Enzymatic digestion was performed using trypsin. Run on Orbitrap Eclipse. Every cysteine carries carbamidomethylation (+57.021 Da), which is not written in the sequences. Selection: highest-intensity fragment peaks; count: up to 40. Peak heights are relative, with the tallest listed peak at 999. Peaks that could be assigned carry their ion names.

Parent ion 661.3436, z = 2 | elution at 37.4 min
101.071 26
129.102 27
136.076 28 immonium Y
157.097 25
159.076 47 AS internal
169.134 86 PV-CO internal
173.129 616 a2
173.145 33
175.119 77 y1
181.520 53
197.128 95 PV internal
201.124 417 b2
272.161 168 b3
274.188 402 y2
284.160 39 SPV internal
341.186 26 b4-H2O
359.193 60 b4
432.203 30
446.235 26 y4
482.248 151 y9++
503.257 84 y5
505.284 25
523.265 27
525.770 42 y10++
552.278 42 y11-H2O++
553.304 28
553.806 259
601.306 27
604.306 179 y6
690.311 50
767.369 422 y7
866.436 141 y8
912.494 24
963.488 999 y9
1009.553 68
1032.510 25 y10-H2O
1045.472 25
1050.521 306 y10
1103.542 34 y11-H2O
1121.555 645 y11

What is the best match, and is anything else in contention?
TVASPVYTGGDVR (prob. 99%)

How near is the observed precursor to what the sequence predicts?
Against the calculated m/z of 661.3410, the error is +4.0 ppm.